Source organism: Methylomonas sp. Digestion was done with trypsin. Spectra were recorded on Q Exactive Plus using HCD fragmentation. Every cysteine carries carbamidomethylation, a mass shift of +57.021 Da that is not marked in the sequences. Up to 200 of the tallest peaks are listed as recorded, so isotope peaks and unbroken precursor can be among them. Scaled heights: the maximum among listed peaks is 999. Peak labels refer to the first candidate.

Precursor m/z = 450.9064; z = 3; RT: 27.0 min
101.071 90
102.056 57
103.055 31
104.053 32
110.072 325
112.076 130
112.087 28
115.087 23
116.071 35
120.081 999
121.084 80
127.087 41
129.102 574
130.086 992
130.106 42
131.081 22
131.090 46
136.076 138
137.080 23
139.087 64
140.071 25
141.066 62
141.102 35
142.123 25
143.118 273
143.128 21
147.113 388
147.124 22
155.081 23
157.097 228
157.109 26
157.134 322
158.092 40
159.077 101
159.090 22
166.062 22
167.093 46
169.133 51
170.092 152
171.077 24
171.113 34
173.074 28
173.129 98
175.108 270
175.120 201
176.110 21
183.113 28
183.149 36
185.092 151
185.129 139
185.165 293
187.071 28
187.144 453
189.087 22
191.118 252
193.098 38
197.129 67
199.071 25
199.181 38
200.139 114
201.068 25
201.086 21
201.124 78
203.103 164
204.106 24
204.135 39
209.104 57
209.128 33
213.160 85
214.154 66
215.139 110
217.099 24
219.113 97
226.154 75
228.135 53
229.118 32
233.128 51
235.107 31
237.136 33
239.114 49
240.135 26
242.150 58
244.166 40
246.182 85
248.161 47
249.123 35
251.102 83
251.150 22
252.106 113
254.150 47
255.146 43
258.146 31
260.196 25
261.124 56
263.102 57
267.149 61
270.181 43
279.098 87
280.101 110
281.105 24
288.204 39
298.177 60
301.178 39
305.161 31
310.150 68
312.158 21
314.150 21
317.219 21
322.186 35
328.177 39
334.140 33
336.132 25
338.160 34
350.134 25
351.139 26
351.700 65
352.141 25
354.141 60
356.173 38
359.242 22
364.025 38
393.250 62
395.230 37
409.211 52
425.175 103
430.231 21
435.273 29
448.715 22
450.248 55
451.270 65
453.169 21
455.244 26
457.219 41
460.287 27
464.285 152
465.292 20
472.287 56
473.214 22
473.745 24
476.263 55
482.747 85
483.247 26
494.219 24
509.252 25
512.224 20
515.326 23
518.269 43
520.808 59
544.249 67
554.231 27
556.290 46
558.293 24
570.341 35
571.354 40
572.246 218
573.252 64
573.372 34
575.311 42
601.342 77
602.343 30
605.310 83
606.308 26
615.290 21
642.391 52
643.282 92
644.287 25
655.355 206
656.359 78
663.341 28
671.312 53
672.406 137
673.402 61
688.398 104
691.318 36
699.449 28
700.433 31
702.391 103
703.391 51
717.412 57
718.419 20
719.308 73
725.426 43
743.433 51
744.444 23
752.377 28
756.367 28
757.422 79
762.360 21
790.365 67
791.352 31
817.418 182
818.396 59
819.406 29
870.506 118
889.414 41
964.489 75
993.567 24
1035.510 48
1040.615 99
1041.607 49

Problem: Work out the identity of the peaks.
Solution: y1 +K (147.113), y2 +V (246.182), y3 +F (393.250), y3^2 (197.129), y4 +A (464.285), y5 +H (601.342), y5^2 (301.178), y6 +T (702.391), y6^2 (351.700), y7 +D (817.418), y7^2 (409.211), y8 +F (964.489), y8^2 (482.747), y9^2 +A (518.269), b2 +TT (203.103), y1-18 (129.102), y1-17 (130.086), y8-18^2 (473.745), b2-18 (185.092), b3-18 (298.177), a2 (175.108), THA internal (310.150), AFD internal (334.140), DTH-18 internal (336.132), DTH internal (354.141), HAF internal (356.173), DTHA internal (425.175), HAFV internal (455.244), THAF internal (457.219), immonium H (110.072), immonium F (120.081), immonium F M+1 (121.084), y1-18 M+1 (130.106), y1-17 M+1 (131.090), a2 M+1 (176.110), b2 M+1 (204.106), y4 M+1 (465.292), y8^2 M+1 (483.247), y5 M+1 (602.343), y6 M+1 (703.391)

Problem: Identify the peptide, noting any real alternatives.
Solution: TTLAFDTHAFVK, firm, 99%

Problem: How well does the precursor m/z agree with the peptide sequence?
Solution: Calculation gives m/z 450.9066, hence an error of -0.4 ppm.

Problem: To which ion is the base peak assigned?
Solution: The peak at m/z 120.081 is immonium F: the immonium ion of phenylalanine.

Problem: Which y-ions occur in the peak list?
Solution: y1, y2, y3, y4, y5, y6, y7, y8 and y9.

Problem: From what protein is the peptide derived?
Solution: DUF1640 domain-containing protein (A1356_06675, A0A177PGQ1, Methylomonas koyamae), residues 2 to 13.